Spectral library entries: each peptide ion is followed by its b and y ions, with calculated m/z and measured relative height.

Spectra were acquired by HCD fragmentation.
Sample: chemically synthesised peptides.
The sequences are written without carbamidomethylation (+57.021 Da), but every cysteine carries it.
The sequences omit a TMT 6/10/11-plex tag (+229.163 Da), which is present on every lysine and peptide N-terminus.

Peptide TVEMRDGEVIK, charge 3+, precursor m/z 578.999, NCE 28
{331.218, 3} b1
{376.276, 22} y1
{423.739, 6} b5²⁺
{430.286, 3} b2
{481.252, 15} b6²⁺
{489.360, 18} y2
{559.329, 49} b3
{574.284, 28} b8²⁺
{588.428, 13} y3
{588.834, 100} y8²⁺
{623.819, 6} b9²⁺
{680.361, 4} b10²⁺
{690.369, 4} b4
{702.890, 6} y10²⁺
{717.471, 3} y4
{774.492, 7} y5
{889.519, 3} y6

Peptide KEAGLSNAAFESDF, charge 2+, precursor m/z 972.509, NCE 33
{166.086, 9} y1
{281.113, 7} y2
{368.145, 4} y3
{497.188, 2} y4
{579.848, 51} b7²⁺
{587.428, 6} b1
{615.366, 86} b8²⁺
{644.256, 2} y5
{650.885, 100} b9²⁺
{716.471, 5} b2
{724.419, 23} b10²⁺
{787.508, 3} b3
{788.940, 22} b11²⁺
{832.456, 5} b12²⁺
{844.529, 4} b4
{889.970, 14} b13²⁺
{957.613, 5} b5
{1044.645, 3} b6
{1158.688, 6} b7
{1229.725, 5} b8
{1300.763, 6} b9

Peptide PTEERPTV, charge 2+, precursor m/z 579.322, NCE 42
{118.086, 5} y1
{219.134, 26} y2
{316.187, 39} y3
{421.732, 53} b5²⁺
{428.271, 23} b2
{472.288, 30} y4
{520.782, 11} b7²⁺
{557.313, 100} b3
{601.330, 45} y5
{686.356, 55} b4
{730.373, 7} y6
{831.421, 19} y7
{842.457, 7} b5

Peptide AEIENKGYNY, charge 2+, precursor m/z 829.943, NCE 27
{296.124, 3} y2
{301.207, 20} b1
{430.250, 37} b2
{543.334, 18} b3
{572.342, 35} b6²⁺
{600.853, 18} b7²⁺
{672.377, 28} b4
{682.385, 58} b8²⁺
{739.406, 100} b9²⁺
{786.419, 8} b5
{873.467, 8} y5
{987.510, 18} y6
{1116.552, 13} y7
{1143.677, 1} b6
{1229.636, 13} y8
{1358.679, 11} y9

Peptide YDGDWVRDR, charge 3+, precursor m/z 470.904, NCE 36
{175.119, 43} y1
{223.627, 2} y3²⁺
{273.161, 4} y4²⁺
{290.146, 9} y2
{366.201, 100} y5²⁺
{393.234, 7} b1
{423.714, 1} y6²⁺
{446.247, 1} y3
{452.225, 35} y7²⁺
{508.260, 22} b2
{509.739, 5} y8²⁺
{545.315, 2} y4
{561.282, 2} b7²⁺
{565.282, 10} b3
{618.796, 9} b8²⁺
{680.309, 64} b4
{731.395, 1} y5
{866.388, 7} b5
{965.457, 1} b6

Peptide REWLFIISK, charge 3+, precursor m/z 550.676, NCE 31
{258.161, 9} b2²⁺
{288.700, 9} y3²⁺
{345.242, 3} y4²⁺
{351.200, 5} b3²⁺
{376.276, 25} y1
{407.742, 22} b4²⁺
{463.308, 100} y2
{481.276, 66} b5²⁺
{537.819, 72} b6²⁺
{576.392, 87} y3
{594.361, 46} b7²⁺
{637.877, 10} b8²⁺
{689.476, 29} y4
{814.477, 12} b4
{836.544, 16} y5
{961.546, 25} b5
{1074.630, 15} b6

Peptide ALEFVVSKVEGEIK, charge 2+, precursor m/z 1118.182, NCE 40
{301.207, 65} b1
{376.276, 48} y1
{414.291, 35} b2
{489.360, 26} y2
{543.334, 100} b3
{618.402, 7} y3
{666.918, 9} b8²⁺
{674.416, 10} y8²⁺
{675.424, 36} y4
{690.402, 90} b4
{716.452, 3} b9²⁺
{723.950, 6} y9²⁺
{773.484, 5} y10²⁺
{780.974, 7} b10²⁺
{789.471, 67} b5
{804.466, 22} y5
{809.484, 3} b11²⁺
{847.019, 6} y11²⁺
{874.006, 10} b12²⁺
{888.539, 36} b6
{903.535, 21} y6
{930.548, 4} b13²⁺
{968.082, 3} y13²⁺
{975.571, 12} b7
{1260.793, 11} y7
{1332.829, 11} b8
{1347.825, 26} y8
{1431.898, 7} b9
{1446.893, 15} y9
{1545.962, 7} y10
{1560.940, 7} b10
{1693.030, 4} y11
{1747.004, 6} b12

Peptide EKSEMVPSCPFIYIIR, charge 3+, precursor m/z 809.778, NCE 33
{175.119, 8} y1
{288.203, 2} y2
{358.739, 2} b2²⁺
{359.213, 2} b1
{401.287, 2} y3
{402.255, 2} b3²⁺
{461.281, 4} y7²⁺
{466.776, 38} b4²⁺
{532.297, 81} b5²⁺
{541.297, 3} y8²⁺
{564.350, 6} y4
{581.831, 100} b6²⁺
{630.357, 5} b7²⁺
{633.339, 17} y10²⁺
{673.873, 8} b8²⁺
{677.434, 4} y5
{682.873, 2} y11²⁺
{716.471, 1} b2
{753.888, 16} b9²⁺
{824.503, 4} y6
{875.949, 8} b11²⁺
{921.556, 26} y7
{1014.023, 2} b13²⁺
{1035.060, 1} y15²⁺
{1063.586, 9} b5
{1081.586, 5} y8
{1127.107, 2} b15²⁺
{1162.654, 12} b6
{1168.618, 6} y9
{1265.671, 36} y10
{1364.740, 2} y11
{1495.780, 1} y12

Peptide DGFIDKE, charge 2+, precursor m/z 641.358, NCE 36
{148.060, 2} y1
{345.197, 48} b1
{402.219, 11} b2
{505.318, 100} y2
{549.287, 33} b3
{567.832, 20} b6²⁺
{620.345, 27} y3
{662.371, 22} b4
{733.429, 15} y4
{777.398, 81} b5
{880.498, 6} y5
{937.519, 31} y6

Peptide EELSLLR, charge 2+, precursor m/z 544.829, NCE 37
{175.119, 100} y1
{288.203, 5} y2
{359.213, 17} b1
{401.287, 5} y3
{488.255, 29} b2
{488.319, 5} y4
{601.339, 20} b3
{601.403, 15} y5
{688.371, 98} b4
{730.446, 24} y6
{801.456, 68} b5
{914.540, 27} b6

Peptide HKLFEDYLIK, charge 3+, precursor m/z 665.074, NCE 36
{362.747, 21} b2²⁺
{367.229, 11} b1
{376.276, 42} y1
{419.289, 19} b3²⁺
{489.360, 34} y2
{492.823, 20} b4²⁺
{557.345, 20} b5²⁺
{602.444, 20} y3
{614.858, 100} b6²⁺
{696.390, 40} b7²⁺
{724.487, 2} b2
{752.932, 32} b8²⁺
{765.507, 40} y4
{809.474, 10} b9²⁺
{813.997, 15} y9²⁺
{837.571, 2} b3
{880.534, 15} y5
{1009.577, 11} y6
{1113.682, 2} b5
{1156.645, 10} y7
{1228.709, 6} b6
{1269.729, 7} y8
{1391.772, 3} b7
{1504.856, 3} b8
{1617.940, 1} b9

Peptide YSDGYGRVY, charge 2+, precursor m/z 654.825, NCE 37
{182.081, 10} y1
{281.150, 5} y2
{393.234, 19} b1
{437.251, 3} y3
{480.266, 8} b2
{494.272, 7} y4
{514.754, 24} b7²⁺
{595.292, 53} b3
{652.314, 45} b4
{657.336, 3} y5
{714.357, 100} y6
{815.377, 21} b5
{829.384, 5} y7
{872.399, 16} b6
{916.416, 16} y8

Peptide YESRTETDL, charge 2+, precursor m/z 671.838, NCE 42
{132.102, 17} y1
{247.129, 24} y2
{348.177, 3} y3
{383.208, 29} b4²⁺
{393.234, 48} b1
{433.732, 8} b5²⁺
{498.253, 36} b6²⁺
{522.276, 73} b2
{548.777, 17} b7²⁺
{606.291, 100} b8²⁺
{609.308, 35} b3
{734.368, 3} y6
{821.400, 51} y7
{950.443, 24} y8

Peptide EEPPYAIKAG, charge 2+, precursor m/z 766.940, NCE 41
{359.213, 100} b1
{474.789, 2} y7²⁺
{488.255, 95} b2
{504.334, 47} y3
{523.316, 5} y8²⁺
{585.308, 33} b3
{617.418, 24} y4
{682.361, 2} b4
{688.456, 29} y5
{693.905, 6} b8²⁺
{845.424, 23} b5
{851.519, 14} y6
{916.461, 29} b6
{948.572, 28} y7
{1029.545, 11} b7
{1045.624, 36} y8
{1174.667, 5} y9